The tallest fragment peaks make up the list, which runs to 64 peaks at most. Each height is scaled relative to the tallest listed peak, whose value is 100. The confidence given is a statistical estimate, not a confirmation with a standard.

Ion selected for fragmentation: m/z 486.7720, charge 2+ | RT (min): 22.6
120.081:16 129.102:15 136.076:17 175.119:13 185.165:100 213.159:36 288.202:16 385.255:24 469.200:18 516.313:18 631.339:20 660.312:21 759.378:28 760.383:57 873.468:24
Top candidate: VLEDIDLR
Posterior probability: 0.99
Alternatives: n/a
Formula: C42H73N11O15 | Monoisotopic mass: 971.5288 Da | Precursor mass error: +0.7 ppm | Explained intensity: 67% | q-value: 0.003 | Observed mass: 971.529 Da
Interpreted peaks:
| m/z | ion |
|---|---|
| 175.12 | y1 |
| 185.17 | a2 |
| 213.16 | b2 |
| 288.20 | y2 |
| 516.31 | y4 |
| 631.34 | y5 |
| 760.38 | y6 |
| 873.47 | y7 |

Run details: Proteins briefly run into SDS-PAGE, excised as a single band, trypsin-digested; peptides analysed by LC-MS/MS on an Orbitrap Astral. Proteolysis: trypsin. The measurements were made on Orbitrap Astral.